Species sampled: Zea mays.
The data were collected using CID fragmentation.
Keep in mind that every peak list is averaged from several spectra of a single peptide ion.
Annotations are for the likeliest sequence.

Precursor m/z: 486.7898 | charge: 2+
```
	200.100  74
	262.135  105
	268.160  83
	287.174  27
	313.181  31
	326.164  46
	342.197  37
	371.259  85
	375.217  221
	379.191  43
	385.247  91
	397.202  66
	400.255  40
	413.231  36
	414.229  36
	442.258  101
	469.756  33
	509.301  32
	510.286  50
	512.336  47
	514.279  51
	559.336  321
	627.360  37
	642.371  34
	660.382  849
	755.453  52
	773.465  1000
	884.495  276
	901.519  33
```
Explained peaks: y2 +DK 262.14, y3 +I 375.22, y5 +AI 559.34, y6 +T 660.38, y7 +I 773.47, y8 +Q 901.52, b2 +AQ 200.10, b3 +I 313.18, b4 +T 414.23, y6-18 642.37, y7-18 755.45, y8-17 884.50, y8-18^2+ 442.26, b4-17 397.20, int IID 342.20, int AIID 413.23
Interpretation: AQITAIIDK 0.99
Theoretical neutral mass: 971.5651 Da | Share of listed intensity explained: 83% | Cleavages seen: 6 of 8 | Order taken from the database: A5-I6, D8-K9